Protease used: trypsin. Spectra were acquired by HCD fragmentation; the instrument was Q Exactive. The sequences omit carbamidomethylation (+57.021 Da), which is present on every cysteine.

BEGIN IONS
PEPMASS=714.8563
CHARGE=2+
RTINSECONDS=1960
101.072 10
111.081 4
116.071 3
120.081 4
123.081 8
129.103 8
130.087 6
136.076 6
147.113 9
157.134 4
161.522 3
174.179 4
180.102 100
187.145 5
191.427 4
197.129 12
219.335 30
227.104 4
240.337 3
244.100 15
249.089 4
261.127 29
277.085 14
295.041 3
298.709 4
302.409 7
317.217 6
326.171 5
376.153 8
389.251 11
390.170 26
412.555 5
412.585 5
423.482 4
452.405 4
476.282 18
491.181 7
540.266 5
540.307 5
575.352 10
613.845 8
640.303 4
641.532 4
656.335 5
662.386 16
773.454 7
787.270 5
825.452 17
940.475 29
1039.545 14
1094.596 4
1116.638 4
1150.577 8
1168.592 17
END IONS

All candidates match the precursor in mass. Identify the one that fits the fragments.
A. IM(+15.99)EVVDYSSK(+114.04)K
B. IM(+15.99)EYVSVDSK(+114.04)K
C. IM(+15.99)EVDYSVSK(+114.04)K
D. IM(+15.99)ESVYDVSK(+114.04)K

Option C.

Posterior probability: 0.99
Fragment matches: 147.113 (y1+), 389.251 (y2+), 476.282 (y3+), 575.352 (y4+), 662.386 (y5+), 825.452 (y6+), 940.475 (y7+), 1039.545 (y8+), 1168.592 (y9+), 261.127 (b2+), 390.170 (b3+), 129.103 (y1-H2O+), 130.087 (y1-NH3+), 1150.577 (y9-H2O+), 197.129 (b2-CH4SO+), 326.171 (b3-CH4SO+), 540.266 (b5-CH4SO+), 376.153 (internal-M(+15.99)EV), 491.181 (internal-M(+15.99)EVD), 136.076 (Imm-Y)